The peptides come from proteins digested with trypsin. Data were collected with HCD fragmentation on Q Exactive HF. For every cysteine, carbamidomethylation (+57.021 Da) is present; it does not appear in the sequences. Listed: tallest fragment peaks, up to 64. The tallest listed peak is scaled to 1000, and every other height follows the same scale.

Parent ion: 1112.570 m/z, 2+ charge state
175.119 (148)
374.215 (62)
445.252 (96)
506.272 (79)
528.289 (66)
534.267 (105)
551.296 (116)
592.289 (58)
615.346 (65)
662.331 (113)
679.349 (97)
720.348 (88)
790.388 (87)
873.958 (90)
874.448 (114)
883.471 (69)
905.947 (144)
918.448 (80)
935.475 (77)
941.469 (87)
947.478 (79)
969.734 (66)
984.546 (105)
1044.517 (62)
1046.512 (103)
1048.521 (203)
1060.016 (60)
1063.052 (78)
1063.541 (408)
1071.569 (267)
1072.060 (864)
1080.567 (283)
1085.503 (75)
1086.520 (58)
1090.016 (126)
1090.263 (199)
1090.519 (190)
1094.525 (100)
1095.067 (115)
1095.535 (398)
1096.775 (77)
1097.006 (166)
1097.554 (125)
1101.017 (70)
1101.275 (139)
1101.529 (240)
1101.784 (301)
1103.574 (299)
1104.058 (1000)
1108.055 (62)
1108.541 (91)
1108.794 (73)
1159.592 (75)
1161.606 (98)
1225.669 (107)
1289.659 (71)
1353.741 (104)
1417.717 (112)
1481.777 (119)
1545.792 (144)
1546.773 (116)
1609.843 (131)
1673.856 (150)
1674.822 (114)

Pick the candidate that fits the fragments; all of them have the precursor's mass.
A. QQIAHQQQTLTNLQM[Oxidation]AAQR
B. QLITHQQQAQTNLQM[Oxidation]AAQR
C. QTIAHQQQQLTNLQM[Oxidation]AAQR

It's C: QTIAHQQQQLTNLQM[Oxidation]AAQR. Number of matched b and y ions: 9 for A, 7 for B and 18 for C.

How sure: 0.99
Fragment matches: 175.119 y1+; 374.215 y3+; 445.252 y4+; 528.289 y5-CH4SO+; 534.267 b5-NH3+; 551.296 b5+; 592.289 y5+; 662.331 b6-NH3+; 679.349 b6+; 720.348 y6+; 790.388 b7-NH3+; 873.958 y15-CH4SO++; 883.471 y8-CH4SO+; 905.947 y15++; 918.448 b8-NH3+; 935.475 b8+; 941.469 y16++; 947.478 y8+; 1046.512 b9-NH3+; 1048.521 y9+; 1063.541 b9+; 1080.567 prec-CH4SO++; 1103.574 prec-H2O++; 1104.058 prec-NH3++; 1159.592 b10-NH3+; 1161.606 y10+; 1225.669 y11-CH4SO+; 1289.659 y11+; 1417.717 y12+; 1481.777 y13-CH4SO+; 1545.792 y13+; 1609.843 y14-CH4SO+; 1673.856 y14+